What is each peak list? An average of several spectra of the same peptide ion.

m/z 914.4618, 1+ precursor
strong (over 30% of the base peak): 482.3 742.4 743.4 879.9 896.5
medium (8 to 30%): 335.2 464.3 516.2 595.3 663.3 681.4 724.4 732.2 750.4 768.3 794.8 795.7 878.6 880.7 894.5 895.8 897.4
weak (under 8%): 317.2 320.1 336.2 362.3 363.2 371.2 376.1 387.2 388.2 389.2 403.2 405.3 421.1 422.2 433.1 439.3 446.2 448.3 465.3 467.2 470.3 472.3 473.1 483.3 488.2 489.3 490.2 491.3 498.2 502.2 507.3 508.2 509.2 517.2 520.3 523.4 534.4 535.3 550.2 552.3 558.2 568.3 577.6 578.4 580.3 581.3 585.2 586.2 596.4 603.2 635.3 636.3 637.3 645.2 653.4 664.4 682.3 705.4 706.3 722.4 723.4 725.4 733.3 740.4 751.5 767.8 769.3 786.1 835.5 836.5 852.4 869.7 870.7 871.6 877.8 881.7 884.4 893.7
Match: GDFIFTSK (confidence 99%)
Modifications: none | Cleavages seen: 6 of 7 | Protein: Beta sliding clamp (dnaN, P0A988) | Protein positions: 228-235 | Organism: Escherichia coli | Order taken from the database: G1-D2
Ions assigned:
y3 335.2
y4-H2O 464.3
y4-H2O 13C 465.3
y4 482.3
y4 13C 483.3
y5 595.3
y5 13C 596.4
b6-H2O 663.3
b6-H2O 13C 664.4
b6 681.4
b6 13C 682.3
y6-H2O 724.4
y6-H2O 13C 725.4
y6 742.4
y6 13C 743.4
b7-H2O 750.4
b7-H2O 13C 751.5
b7 768.3
b7 13C 769.3
prec-H2O 896.5

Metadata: The origin of the sample is Escherichia coli. Fragmentation technique: CID. Fragment masses are of low resolution, good to about 0.5 m/z.